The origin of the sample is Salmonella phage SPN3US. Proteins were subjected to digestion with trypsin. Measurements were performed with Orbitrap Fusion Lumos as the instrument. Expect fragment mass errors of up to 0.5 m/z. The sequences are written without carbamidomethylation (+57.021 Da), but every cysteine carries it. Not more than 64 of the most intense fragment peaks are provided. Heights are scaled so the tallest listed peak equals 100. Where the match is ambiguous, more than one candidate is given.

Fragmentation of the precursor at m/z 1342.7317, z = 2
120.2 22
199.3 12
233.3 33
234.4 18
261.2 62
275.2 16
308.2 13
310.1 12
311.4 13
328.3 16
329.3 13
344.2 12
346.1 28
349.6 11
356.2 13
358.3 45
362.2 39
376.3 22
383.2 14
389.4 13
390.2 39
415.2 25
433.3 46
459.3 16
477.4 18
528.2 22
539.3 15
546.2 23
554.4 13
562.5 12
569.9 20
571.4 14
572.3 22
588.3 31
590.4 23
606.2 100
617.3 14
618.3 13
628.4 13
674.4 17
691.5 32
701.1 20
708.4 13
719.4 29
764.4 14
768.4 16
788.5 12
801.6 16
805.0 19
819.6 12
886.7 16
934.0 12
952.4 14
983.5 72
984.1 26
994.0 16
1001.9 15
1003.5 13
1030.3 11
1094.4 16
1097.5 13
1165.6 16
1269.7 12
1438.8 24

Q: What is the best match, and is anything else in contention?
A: FLETDIPLFGICLGHQLLALASGAK (very strong, 99%)

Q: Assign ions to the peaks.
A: 275.2 is y3+, 433.3 is y5+, 546.2 is y6+, 617.3 is y7+, 1165.6 is y12+, 1438.8 is y14+, 805.0 is y16++, 983.5 is y19++, 1097.5 is y21++, 261.2 is b2+, 390.2 is b3+, 606.2 is b5+, 719.4 is b6+, 344.2 is y4-H2O+, 588.3 is b5-H2O+, 233.3 is a2+, 788.5 is a7+, 362.2 is y4+ or a3+, 1269.7 is b24++ or y24++

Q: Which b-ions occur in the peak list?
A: b2, b3, b5 and b6.